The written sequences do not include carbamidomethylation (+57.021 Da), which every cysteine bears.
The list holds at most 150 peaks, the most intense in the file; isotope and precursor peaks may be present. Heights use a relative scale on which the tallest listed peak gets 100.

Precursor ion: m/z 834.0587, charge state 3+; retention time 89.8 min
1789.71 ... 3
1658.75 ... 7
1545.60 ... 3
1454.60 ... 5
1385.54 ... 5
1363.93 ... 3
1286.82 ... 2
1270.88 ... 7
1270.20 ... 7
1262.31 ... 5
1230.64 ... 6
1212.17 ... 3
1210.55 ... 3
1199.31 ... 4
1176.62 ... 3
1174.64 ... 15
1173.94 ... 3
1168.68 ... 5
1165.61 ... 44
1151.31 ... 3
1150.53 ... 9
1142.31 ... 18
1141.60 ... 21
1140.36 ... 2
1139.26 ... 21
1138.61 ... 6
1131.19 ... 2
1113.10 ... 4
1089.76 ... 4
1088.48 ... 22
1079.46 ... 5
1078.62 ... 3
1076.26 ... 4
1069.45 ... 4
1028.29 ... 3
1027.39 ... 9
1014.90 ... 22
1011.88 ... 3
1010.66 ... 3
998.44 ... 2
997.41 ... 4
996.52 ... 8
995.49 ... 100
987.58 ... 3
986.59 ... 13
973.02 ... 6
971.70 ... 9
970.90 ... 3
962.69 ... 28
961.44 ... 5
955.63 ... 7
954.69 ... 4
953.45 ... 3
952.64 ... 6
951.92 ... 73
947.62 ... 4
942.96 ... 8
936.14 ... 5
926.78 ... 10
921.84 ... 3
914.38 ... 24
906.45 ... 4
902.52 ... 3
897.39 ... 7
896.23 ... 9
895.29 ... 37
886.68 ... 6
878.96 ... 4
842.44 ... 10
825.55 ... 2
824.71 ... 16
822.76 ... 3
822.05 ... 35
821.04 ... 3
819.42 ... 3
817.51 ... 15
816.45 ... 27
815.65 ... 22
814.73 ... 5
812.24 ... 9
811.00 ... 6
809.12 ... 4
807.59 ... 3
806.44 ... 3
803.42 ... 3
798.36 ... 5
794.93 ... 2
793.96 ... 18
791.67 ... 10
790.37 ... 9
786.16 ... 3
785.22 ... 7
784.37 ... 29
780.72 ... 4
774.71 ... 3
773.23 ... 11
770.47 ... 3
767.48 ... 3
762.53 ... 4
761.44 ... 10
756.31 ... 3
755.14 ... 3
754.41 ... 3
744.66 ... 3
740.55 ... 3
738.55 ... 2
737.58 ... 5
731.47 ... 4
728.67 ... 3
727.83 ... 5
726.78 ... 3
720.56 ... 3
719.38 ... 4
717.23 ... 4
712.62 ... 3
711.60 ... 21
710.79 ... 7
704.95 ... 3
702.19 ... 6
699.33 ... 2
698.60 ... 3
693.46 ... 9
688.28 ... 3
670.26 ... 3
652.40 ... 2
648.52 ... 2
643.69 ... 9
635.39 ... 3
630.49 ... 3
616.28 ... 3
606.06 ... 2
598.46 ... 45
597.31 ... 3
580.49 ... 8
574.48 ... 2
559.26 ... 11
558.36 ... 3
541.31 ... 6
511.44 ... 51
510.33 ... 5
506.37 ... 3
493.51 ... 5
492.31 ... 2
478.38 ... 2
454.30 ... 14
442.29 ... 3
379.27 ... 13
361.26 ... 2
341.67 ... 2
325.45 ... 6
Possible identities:
- AEGSDVANAVLDGADCIMLSGETAK(+6.02) (0.99)
Error: -0.9 ppm | Share of listed intensity explained: 52% | Cleavages seen: 16 of 24 | Protein match: Pyruvate kinase PKM (Pkm, P52480) | Protein's organism: Mus musculus | Neutral mass: 2499.154 Da | Order taken from the database: A1-E2, G3-V6, N8-A9, D12-A14, D15-C16
Annotation: y3 (325.45), y4 (454.30), y5 (511.44), b6 (559.26), y6 (598.46), b7 (630.49), b15^2 or y7-H2O (693.46), y7 (711.60), y7 iso1 (712.62), b16^2 (773.23), y15^2 (793.96), b9 (815.65), y8 (842.44), b18^2 (895.29), b10 (914.38), b19-H2O^2 (942.96), b19^2 (951.92), y9 (955.63), y19-H2O^2 (962.69), y19^2 (971.70), b20-H2O^2 (986.59), b20^2 (995.49), b11 (1027.39), b11 iso1 (1028.29), b22^2 (1088.48), b23^2 (1139.26), y23-H2O^2 (1141.60), y23^2 (1150.53), b24-H2O^2 (1165.61), b24^2 (1174.64), y11 (1230.64), b17 (1658.75)

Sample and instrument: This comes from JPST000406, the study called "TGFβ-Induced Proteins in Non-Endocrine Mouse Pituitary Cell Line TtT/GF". The sample was prepared from Mus musculus. TtT/GF cells SILAC-labelled (light Arg/Lys vs 13C6 Arg/Lys); vehicle (light) mixed with TGFβ or SB431542 (heavy) samples; proteins fractionated into about 24 fractions; LC-MS/MS on LTQ Orbitrap. The protease used was trypsin. The instrument in this experiment was LTQ Orbitrap. Fragment masses are of low resolution, good to about 0.5 m/z.